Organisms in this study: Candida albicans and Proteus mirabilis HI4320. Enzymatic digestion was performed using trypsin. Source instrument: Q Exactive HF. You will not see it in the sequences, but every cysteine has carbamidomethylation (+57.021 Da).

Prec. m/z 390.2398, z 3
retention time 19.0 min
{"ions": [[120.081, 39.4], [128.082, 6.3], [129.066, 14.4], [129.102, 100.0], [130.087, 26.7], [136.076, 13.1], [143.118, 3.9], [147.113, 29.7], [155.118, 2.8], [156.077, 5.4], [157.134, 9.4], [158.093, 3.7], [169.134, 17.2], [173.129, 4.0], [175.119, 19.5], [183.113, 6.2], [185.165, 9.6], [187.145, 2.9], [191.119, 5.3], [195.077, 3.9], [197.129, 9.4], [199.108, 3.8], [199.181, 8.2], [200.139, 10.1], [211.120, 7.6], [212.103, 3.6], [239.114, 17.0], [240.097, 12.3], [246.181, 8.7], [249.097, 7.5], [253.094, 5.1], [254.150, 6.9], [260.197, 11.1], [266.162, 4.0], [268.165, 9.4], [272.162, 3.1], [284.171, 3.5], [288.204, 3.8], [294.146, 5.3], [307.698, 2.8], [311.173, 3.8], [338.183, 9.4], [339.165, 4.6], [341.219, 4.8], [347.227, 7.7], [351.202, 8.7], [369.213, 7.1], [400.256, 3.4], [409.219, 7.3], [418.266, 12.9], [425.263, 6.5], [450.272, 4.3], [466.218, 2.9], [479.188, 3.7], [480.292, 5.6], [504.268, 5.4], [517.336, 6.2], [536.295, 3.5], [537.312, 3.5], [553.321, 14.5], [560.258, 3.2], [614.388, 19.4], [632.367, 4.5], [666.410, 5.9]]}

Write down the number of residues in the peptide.
Peptide length = 11 residues.

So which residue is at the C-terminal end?
Lysine (K).

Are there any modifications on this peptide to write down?
Negative.

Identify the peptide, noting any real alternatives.
QQVAKPVATVK, probability 99%

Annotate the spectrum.
129.102 = y1-H2O, 130.087 = y1-NH3, 147.113 = y1, 239.114 = b2-H2O, 240.097 = b2-NH3, 246.181 = y2, 254.150 = VAT-H2O internal, 268.165 = PVA internal, 272.162 = VAT internal, 307.698 = y6++, 338.183 = b3-H2O, 339.165 = b3-NH3, 347.227 = y3, 369.213 = PVAT internal, 400.256 = y4-H2O, 409.219 = b4-H2O, 418.266 = y4, 517.336 = y5, 537.312 = b5-H2O, 614.388 = y6

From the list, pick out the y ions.
y1, y2, y3, y4, y5 and y6.

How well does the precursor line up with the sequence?
The computed m/z is 390.2398; the error is therefore 0.0 ppm.

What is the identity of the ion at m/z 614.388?
At m/z 614.388: y6, corresponding to the last 6 residues (PVATVK), charge 1+.